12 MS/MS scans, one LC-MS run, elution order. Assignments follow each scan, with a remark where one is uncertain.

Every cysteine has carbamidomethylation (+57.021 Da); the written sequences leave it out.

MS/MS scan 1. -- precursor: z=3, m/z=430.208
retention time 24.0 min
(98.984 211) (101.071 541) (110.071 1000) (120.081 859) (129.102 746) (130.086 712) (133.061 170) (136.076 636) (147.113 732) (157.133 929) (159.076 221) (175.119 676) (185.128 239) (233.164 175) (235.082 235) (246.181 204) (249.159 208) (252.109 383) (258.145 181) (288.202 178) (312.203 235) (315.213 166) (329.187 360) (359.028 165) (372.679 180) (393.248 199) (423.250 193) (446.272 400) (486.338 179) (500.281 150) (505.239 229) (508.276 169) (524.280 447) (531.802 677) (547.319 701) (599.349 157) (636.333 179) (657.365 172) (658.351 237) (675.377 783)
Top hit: LNHQCGADFVK [almost certain, 99%]
Assigned peaks:
(98.984 211) [?] (101.071 541) [imm(Q)] (110.071 1000) [imm(H)] (120.081 859) [imm(F)] (129.102 746) [y1-H2O] (130.086 712) [y1-NH3] (133.061 170) [?] (136.076 636) [?] (147.113 732) [y1] (157.133 929) [?] (159.076 221) [?] (175.119 676) [?] (185.128 239) [?] (233.164 175) [?] (235.082 235) [?] (246.181 204) [y2] (249.159 208) [?] (252.109 383) [?] (258.145 181) [?] (288.202 178) [?] (312.203 235) [?] (315.213 166) [?] (329.187 360) [?] (359.028 165) [?] (372.679 180) [?] (393.248 199) [y3] (423.250 193) [?] (446.272 400) [?] (486.338 179) [?] (500.281 150) [?] (505.239 229) [?] (508.276 169) [y4] (524.280 447) [?] (531.802 677) [?] (547.319 701) [?] (599.349 157) [?] (636.333 179) [y6] (657.365 172) [?] (658.351 237) [?] (675.377 783) [?]

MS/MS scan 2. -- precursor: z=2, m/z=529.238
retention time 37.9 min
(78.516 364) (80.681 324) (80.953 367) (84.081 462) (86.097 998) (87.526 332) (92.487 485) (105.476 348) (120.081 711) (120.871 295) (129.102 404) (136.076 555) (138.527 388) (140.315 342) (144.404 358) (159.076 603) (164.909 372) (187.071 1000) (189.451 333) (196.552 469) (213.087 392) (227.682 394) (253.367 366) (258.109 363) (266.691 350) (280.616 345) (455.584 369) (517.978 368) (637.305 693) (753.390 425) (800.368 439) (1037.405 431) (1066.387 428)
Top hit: DAAYNSFGGR [highly likely, 90%]
Assigned peaks:
(78.516 364) [?] (80.681 324) [?] (80.953 367) [?] (84.081 462) [?] (86.097 998) [?] (87.526 332) [?] (92.487 485) [?] (105.476 348) [?] (120.081 711) [imm(F)] (120.871 295) [?] (129.102 404) [?] (136.076 555) [imm(Y)] (138.527 388) [?] (140.315 342) [?] (144.404 358) [?] (159.076 603) [a2] (164.909 372) [?] (187.071 1000) [b2] (189.451 333) [?] (196.552 469) [?] (213.087 392) [?] (227.682 394) [?] (253.367 366) [?] (258.109 363) [b3] (266.691 350) [?] (280.616 345) [?] (455.584 369) [?] (517.978 368) [?] (637.305 693) [y6] (753.390 425) [?] (800.368 439) [y7] (1037.405 431) [?] (1066.387 428) [?]

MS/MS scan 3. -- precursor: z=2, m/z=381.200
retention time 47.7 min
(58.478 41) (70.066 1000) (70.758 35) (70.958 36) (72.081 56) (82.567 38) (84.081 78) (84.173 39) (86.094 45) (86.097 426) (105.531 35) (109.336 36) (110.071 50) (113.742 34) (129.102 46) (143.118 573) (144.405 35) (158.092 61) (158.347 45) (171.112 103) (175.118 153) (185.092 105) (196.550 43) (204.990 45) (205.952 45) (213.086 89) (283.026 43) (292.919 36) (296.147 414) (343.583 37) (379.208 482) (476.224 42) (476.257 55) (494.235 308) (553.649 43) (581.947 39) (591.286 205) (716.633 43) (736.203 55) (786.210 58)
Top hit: GLPDGFR [highly likely, 95%]
Assigned peaks:
(58.478 41) [?] (70.066 1000) [imm(P)] (70.758 35) [?] (70.958 36) [?] (72.081 56) [?] (82.567 38) [?] (84.081 78) [?] (84.173 39) [?] (86.094 45) [?] (86.097 426) [imm(L/I)] (105.531 35) [?] (109.336 36) [?] (110.071 50) [?] (113.742 34) [?] (129.102 46) [?] (143.118 573) [a2] (144.405 35) [?] (158.092 61) [y1-NH3] (158.347 45) [?] (171.112 103) [b2] (175.118 153) [y1] (185.092 105) [internal-PD-CO] (196.550 43) [?] (204.990 45) [?] (205.952 45) [?] (213.086 89) [internal-PD] (283.026 43) [?] (292.919 36) [?] (296.147 414) [y5++] (343.583 37) [?] (379.208 482) [y3] (476.224 42) [y4-H2O] (476.257 55) [?] (494.235 308) [y4] (553.649 43) [?] (581.947 39) [?] (591.286 205) [y5] (716.633 43) [?] (736.203 55) [?] (786.210 58) [?]

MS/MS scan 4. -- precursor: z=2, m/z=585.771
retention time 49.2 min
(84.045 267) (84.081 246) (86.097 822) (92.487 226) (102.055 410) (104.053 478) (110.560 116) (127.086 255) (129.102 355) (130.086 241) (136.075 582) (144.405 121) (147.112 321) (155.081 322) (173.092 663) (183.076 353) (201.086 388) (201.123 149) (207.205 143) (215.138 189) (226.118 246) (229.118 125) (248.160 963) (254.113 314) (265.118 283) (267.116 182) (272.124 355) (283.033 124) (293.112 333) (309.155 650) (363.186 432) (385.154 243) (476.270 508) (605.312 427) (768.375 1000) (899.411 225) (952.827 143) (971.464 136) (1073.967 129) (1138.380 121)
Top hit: EAAMYEIDTK [almost certain, 99%]
Assigned peaks:
(84.045 267) [imm(E-H2O)] (84.081 246) [imm(K-NH3)] (86.097 822) [imm(L/I)] (92.487 226) [?] (102.055 410) [a1] (104.053 478) [imm(M)] (110.560 116) [?] (127.086 255) [?] (129.102 355) [y1-H2O] (130.086 241) [y1-NH3] (136.075 582) [imm(Y)] (144.405 121) [?] (147.112 321) [y1] (155.081 322) [?] (173.092 663) [a2] (183.076 353) [b2-H2O] (201.086 388) [b2] (201.123 149) [internal-ID-CO] (207.205 143) [?] (215.138 189) [?] (226.118 246) [?] (229.118 125) [internal-ID] (248.160 963) [y2] (254.113 314) [b3-H2O] (265.118 283) [internal-YE-CO] (267.116 182) [?] (272.124 355) [b3] (283.033 124) [?] (293.112 333) [internal-YE] (309.155 650) [?] (363.186 432) [y3] (385.154 243) [b4-H2O] (476.270 508) [y4] (605.312 427) [y5] (768.375 1000) [y6] (899.411 225) [y7] (952.827 143) [?] (971.464 136) [?] (1073.967 129) [?] (1138.380 121) [?]

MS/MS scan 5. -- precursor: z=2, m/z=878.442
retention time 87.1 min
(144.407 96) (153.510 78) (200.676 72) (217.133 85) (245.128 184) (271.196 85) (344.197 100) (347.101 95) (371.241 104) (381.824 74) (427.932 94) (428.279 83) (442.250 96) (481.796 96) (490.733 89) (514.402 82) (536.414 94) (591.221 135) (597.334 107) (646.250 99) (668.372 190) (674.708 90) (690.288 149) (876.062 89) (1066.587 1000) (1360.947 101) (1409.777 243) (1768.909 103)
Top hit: CGEPFVPTTVAPEPVR [highly likely, 90%]
Assigned peaks:
(144.407 96) [?] (153.510 78) [?] (200.676 72) [?] (217.133 85) [internal-PF-CO] (245.128 184) [internal-PF] (271.196 85) [?] (344.197 100) [internal-PFV] (347.101 95) [b3] (371.241 104) [y3] (381.824 74) [?] (427.932 94) [?] (428.279 83) [?] (442.250 96) [?] (481.796 96) [?] (490.733 89) [?] (514.402 82) [?] (536.414 94) [?] (591.221 135) [b5] (597.334 107) [y5] (646.250 99) [?] (668.372 190) [y6] (674.708 90) [?] (690.288 149) [b6] (876.062 89) [?] (1066.587 1000) [y10] (1360.947 101) [?] (1409.777 243) [y13] (1768.909 103) [?]

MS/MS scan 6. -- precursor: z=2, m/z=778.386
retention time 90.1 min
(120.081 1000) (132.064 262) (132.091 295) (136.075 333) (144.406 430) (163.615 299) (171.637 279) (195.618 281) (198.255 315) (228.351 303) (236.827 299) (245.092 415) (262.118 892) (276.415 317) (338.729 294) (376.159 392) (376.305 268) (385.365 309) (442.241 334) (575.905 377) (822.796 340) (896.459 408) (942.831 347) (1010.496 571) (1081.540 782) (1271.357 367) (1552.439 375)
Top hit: FNNVANFNSPYLR [highly likely, 90%]
Assigned peaks:
(120.081 1000) [imm(F)] (132.064 262) [?] (132.091 295) [?] (136.075 333) [imm(Y)] (144.406 430) [?] (163.615 299) [?] (171.637 279) [?] (195.618 281) [?] (198.255 315) [?] (228.351 303) [?] (236.827 299) [?] (245.092 415) [b2-NH3] (262.118 892) [b2] (276.415 317) [?] (338.729 294) [?] (376.159 392) [b3] (376.305 268) [?] (385.365 309) [?] (442.241 334) [?] (575.905 377) [?] (822.796 340) [?] (896.459 408) [y7] (942.831 347) [?] (1010.496 571) [y8] (1081.540 782) [y9] (1271.357 367) [?] (1552.439 375) [?]

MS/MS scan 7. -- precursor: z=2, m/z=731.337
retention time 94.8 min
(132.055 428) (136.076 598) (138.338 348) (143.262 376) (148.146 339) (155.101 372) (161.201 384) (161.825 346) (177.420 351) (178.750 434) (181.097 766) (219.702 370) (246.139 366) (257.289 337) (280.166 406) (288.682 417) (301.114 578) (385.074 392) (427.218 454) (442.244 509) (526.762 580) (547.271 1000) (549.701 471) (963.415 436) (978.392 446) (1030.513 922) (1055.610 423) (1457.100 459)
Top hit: DGQMPWSIPSESK [highly likely, 90%]
Assigned peaks:
(132.055 428) [?] (136.076 598) [?] (138.338 348) [?] (143.262 376) [?] (148.146 339) [?] (155.101 372) [?] (161.201 384) [?] (161.825 346) [?] (177.420 351) [?] (178.750 434) [?] (181.097 766) [?] (219.702 370) [?] (246.139 366) [?] (257.289 337) [?] (280.166 406) [?] (288.682 417) [?] (301.114 578) [b3] (385.074 392) [?] (427.218 454) [?] (442.244 509) [?] (526.762 580) [?] (547.271 1000) [y5] (549.701 471) [?] (963.415 436) [?] (978.392 446) [?] (1030.513 922) [y9] (1055.610 423) [?] (1457.100 459) [?]

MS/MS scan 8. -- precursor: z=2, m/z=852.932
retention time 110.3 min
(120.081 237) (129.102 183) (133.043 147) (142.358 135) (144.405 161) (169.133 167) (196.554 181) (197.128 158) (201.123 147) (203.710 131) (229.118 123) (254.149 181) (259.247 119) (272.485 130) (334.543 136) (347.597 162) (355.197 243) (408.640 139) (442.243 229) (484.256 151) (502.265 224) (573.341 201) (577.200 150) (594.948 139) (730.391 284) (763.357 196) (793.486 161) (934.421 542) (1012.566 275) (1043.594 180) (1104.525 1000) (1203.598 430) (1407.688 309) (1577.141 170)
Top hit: TPVGFVGLGNMGTPMAR [highly likely, 90%]
Assigned peaks:
(120.081 237) [imm(F)] (129.102 183) [?] (133.043 147) [?] (142.358 135) [?] (144.405 161) [?] (169.133 167) [internal-PV-CO] (196.554 181) [?] (197.128 158) [internal-PV] (201.123 147) [?] (203.710 131) [?] (229.118 123) [?] (254.149 181) [internal-PVG] (259.247 119) [?] (272.485 130) [?] (334.543 136) [?] (347.597 162) [?] (355.197 243) [b4] (408.640 139) [?] (442.243 229) [?] (484.256 151) [b5-H2O] (502.265 224) [b5] (573.341 201) [?] (577.200 150) [?] (594.948 139) [?] (730.391 284) [?] (763.357 196) [y7] (793.486 161) [?] (934.421 542) [y9] (1012.566 275) [?] (1043.594 180) [?] (1104.525 1000) [y11] (1203.598 430) [y12] (1407.688 309) [y14] (1577.141 170) [?]

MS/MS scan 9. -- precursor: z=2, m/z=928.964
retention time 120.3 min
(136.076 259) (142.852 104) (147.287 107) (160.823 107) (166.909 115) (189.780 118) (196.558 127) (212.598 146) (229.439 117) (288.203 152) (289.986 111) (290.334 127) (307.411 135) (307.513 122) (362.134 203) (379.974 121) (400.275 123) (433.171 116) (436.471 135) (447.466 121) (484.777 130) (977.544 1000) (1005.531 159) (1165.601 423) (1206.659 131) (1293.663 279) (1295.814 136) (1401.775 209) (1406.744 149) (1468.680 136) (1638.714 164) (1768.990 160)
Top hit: ESYALQGMPFTTGVISR [highly likely, 90%]
Assigned peaks:
(136.076 259) [imm(Y)] (142.852 104) [?] (147.287 107) [?] (160.823 107) [?] (166.909 115) [?] (189.780 118) [?] (196.558 127) [?] (212.598 146) [?] (229.439 117) [?] (288.203 152) [?] (289.986 111) [?] (290.334 127) [?] (307.411 135) [?] (307.513 122) [?] (362.134 203) [b3-H2O] (379.974 121) [?] (400.275 123) [?] (433.171 116) [b4-H2O] (436.471 135) [?] (447.466 121) [?] (484.777 130) [?] (977.544 1000) [y9] (1005.531 159) [?] (1165.601 423) [y11] (1206.659 131) [?] (1293.663 279) [y12] (1295.814 136) [?] (1401.775 209) [?] (1406.744 149) [y13] (1468.680 136) [?] (1638.714 164) [?] (1768.990 160) [?]

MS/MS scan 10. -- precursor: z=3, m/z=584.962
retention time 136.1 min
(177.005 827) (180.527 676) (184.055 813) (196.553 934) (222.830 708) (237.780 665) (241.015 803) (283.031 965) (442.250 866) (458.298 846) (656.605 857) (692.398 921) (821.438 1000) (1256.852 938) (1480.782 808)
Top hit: ELADEFNIESFPTLK [about even, 60%]
Assigned peaks:
(177.005 827) [?] (180.527 676) [?] (184.055 813) [?] (196.553 934) [?] (222.830 708) [?] (237.780 665) [?] (241.015 803) [?] (283.031 965) [?] (442.250 866) [?] (458.298 846) [y4] (656.605 857) [?] (692.398 921) [y6] (821.438 1000) [y7] (1256.852 938) [?] (1480.782 808) [?]

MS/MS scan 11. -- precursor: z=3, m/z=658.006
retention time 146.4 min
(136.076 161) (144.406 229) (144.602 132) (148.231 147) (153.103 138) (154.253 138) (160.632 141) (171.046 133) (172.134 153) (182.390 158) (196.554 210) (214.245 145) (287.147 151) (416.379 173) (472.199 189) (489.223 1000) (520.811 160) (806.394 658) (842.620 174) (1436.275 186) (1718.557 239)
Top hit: LTFMTSTLATVFGIPGCR [about even, 60%]
Assigned peaks:
(136.076 161) [?] (144.406 229) [?] (144.602 132) [?] (148.231 147) [?] (153.103 138) [?] (154.253 138) [?] (160.632 141) [?] (171.046 133) [?] (172.134 153) [?] (182.390 158) [?] (196.554 210) [?] (214.245 145) [?] (287.147 151) [?] (416.379 173) [?] (472.199 189) [y4-NH3] (489.223 1000) [y4] (520.811 160) [?] (806.394 658) [y7] (842.620 174) [?] (1436.275 186) [?] (1718.557 239) [?]

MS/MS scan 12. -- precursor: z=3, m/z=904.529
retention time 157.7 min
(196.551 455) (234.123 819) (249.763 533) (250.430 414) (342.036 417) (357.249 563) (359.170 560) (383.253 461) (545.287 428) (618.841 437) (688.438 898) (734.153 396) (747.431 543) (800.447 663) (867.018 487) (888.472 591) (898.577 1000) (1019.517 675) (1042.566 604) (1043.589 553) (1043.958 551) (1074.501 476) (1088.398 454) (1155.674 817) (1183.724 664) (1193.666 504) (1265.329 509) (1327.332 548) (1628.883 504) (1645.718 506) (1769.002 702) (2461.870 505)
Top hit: NFPPGPIILPILGNILELSLENPLK [about even, 60%]
Assigned peaks:
(196.551 455) [?] (234.123 819) [a2] (249.763 533) [?] (250.430 414) [?] (342.036 417) [?] (357.249 563) [y3] (359.170 560) [b3] (383.253 461) [?] (545.287 428) [?] (618.841 437) [?] (688.438 898) [?] (734.153 396) [?] (747.431 543) [?] (800.447 663) [y7] (867.018 487) [?] (888.472 591) [?] (898.577 1000) [?] (1019.517 675) [?] (1042.566 604) [y9] (1043.589 553) [?] (1043.958 551) [?] (1074.501 476) [?] (1088.398 454) [?] (1155.674 817) [y10] (1183.724 664) [?] (1193.666 504) [?] (1265.329 509) [?] (1327.332 548) [?] (1628.883 504) [?] (1645.718 506) [?] (1769.002 702) [?] (2461.870 505) [?]

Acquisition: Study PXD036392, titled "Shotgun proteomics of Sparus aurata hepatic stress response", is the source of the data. Species of origin: Sparus aurata. The digestion used trypsin. The peptides were measured on Q Exactive.